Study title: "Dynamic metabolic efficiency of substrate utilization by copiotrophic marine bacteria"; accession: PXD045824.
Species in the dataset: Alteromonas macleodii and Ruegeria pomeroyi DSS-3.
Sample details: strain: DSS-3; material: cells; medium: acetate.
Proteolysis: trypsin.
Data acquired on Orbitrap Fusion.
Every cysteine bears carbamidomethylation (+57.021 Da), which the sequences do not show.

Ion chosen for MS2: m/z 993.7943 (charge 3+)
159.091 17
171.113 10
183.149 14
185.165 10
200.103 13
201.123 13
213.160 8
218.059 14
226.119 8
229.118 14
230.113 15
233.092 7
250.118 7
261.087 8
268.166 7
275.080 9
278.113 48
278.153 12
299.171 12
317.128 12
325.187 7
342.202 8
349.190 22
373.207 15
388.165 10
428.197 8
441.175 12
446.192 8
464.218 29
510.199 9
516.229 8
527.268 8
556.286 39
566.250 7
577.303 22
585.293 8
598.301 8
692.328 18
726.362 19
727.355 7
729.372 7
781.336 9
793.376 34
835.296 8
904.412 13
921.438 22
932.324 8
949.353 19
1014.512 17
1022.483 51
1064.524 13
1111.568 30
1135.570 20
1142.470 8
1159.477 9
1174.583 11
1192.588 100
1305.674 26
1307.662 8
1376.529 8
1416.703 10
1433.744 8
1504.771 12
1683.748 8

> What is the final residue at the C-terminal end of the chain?
Lysine (K)

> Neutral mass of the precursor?
A neutral mass of 2978.361 Da follows from (m/z − 1.00728) × 3.

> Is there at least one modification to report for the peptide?
Modifications to report: none.

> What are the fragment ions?
- y2 +MK, 278.153
- y3 +A, 349.190
- y4 +D, 464.218
- y5 +I, 577.303
- y6 +D, 692.328
- y7 +T, 793.376
- y8 +Q, 921.438
- y9 +T, 1022.483
- y10 +L, 1135.570
- y11 +G, 1192.588
- y12 +I, 1305.674
- y13 +Q, 1433.744
- y14 +A, 1504.771
- b2 +YN, 278.113
- b3 +Y, 441.175
- b6 +SFC, 835.296
- b7 +N, 949.353
- b9 +PI, 1159.477
- b11 +GC, 1376.529
- y8-NH3, 904.412
- y11-H2O, 1174.583
- y13-NH3, 1416.703
- y20-NH3²⁺, 1064.524
- b2-NH3, 261.087
- b4-H2O, 510.199
- b7-NH3, 932.324
- b9-NH3, 1142.470
- a2, 250.118
- internal IG, 171.113
- internal AQ, 200.103
- internal DI-CO, 201.123
- internal GC, 218.059
- internal DI, 229.118
- internal TQ, 230.113
- internal PIG, 268.166
- internal CN, 275.080
- internal VAQ, 299.171
- internal GCV, 317.128
- internal NPI, 325.187
- internal GCVA, 388.165
- internal PIGC, 428.197
- internal TQTD, 446.192
- internal PIGCV, 527.268
- internal PIGCVA, 598.301

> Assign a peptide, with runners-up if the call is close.
YNYSFCNPIGCVAQIGLTQTDIDAMK (high)